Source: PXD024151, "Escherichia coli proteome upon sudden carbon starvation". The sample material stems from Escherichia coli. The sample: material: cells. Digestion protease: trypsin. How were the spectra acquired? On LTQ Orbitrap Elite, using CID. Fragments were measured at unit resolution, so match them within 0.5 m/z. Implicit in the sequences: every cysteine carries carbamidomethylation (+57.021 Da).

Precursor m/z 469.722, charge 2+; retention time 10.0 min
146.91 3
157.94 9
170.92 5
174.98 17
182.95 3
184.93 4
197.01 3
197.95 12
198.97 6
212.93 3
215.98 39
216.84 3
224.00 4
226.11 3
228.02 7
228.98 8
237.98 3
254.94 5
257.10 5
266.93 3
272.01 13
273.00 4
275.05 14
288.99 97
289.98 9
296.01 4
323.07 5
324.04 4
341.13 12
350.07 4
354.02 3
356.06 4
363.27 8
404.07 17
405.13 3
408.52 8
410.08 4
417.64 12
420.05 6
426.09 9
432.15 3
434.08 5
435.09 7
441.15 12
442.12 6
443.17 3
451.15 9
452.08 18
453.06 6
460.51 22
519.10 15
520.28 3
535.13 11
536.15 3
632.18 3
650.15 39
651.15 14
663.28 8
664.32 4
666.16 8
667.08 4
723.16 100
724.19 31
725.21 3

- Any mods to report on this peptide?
  No, none to report.

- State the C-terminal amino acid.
  R, arginine.

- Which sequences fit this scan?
  SKGFDDNR
Est. probability: 99%

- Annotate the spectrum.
  y6 at 723.16, y2 at 288.99, b6 at 650.15, b2 at 215.98, y6+i at 724.19, precursor-18(2+) at 460.51, y1 at 174.98, y3 at 404.07, y4 at 519.10, b6+i at 651.15, y2-17 at 272.01, b2-18 at 197.95, b5 at 535.13, y1-17 at 157.94, y7(2+) at 426.09, y5 at 666.16, b4 at 420.05, b3-18 at 254.94, y5+i at 667.08, b6-18 at 632.18, y4+i at 520.28, y3+i at 405.13, b5+i at 536.15